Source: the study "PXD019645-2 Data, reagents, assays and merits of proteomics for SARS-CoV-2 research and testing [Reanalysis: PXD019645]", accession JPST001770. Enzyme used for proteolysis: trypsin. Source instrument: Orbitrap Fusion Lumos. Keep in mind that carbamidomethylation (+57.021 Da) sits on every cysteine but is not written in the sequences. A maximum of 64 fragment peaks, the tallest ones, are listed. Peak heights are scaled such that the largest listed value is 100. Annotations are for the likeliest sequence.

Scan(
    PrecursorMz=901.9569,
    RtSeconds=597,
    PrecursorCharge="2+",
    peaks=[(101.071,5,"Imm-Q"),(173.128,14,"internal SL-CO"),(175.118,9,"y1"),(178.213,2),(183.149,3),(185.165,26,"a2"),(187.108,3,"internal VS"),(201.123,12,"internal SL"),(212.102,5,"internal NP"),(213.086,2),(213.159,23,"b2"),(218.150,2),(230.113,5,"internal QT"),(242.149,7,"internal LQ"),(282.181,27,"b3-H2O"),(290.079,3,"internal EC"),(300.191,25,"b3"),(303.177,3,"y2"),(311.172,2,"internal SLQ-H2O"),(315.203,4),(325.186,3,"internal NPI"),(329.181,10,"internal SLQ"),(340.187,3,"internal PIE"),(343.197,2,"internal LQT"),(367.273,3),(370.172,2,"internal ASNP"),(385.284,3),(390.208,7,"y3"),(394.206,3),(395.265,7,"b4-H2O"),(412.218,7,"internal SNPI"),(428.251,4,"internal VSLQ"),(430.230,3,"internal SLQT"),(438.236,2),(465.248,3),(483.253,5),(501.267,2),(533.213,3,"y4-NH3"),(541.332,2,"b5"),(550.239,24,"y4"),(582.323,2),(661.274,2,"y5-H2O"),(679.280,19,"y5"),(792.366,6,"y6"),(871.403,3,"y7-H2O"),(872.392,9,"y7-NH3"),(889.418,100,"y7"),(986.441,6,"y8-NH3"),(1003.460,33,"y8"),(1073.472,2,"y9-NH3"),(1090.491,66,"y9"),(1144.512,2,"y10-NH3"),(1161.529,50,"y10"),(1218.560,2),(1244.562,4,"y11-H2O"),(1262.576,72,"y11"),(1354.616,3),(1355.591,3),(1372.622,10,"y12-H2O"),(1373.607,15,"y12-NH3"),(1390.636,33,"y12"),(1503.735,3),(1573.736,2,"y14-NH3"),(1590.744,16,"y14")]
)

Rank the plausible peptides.
IVSLQTASNPIECSQR
Probability correct: 0.99